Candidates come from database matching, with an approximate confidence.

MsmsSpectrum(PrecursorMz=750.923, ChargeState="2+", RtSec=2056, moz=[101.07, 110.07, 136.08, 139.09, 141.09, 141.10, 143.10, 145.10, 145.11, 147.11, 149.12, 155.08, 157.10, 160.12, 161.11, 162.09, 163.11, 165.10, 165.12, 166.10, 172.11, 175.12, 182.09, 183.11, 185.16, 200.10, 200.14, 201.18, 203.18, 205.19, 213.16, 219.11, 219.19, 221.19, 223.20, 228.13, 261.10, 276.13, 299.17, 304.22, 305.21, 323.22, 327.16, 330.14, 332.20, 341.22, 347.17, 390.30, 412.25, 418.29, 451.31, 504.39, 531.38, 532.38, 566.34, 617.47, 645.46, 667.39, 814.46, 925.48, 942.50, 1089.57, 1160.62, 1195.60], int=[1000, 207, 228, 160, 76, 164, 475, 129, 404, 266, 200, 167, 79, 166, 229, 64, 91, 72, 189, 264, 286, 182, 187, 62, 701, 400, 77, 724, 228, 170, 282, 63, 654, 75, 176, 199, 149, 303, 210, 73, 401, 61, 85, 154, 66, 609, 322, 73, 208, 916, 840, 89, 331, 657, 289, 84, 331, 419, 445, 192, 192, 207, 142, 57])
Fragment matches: Imm-Q = 101.07, a2 = 185.16, b2 = 213.16, internal-VQA = 299.17, b3 = 341.22, internal-QAF = 347.17, b4 = 412.25, y1 = 451.31, y2 = 566.34, y3 = 667.39, y4 = 814.46, y5-NH3 = 925.48, y6 = 1089.57, y7 = 1160.62
Match: LVQAFQFTDK(+304.21) (prob. 0.99)
Modifications: an iTRAQ 8-plex tag on K10; Elemental formula: C63[13C]7H109N16[15N]O19; Share of listed intensity explained: 35%; Bond coverage: 7 of 9; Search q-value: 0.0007

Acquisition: Proteolysis was carried out with trypsin. Acquisition instrument: Q Exactive.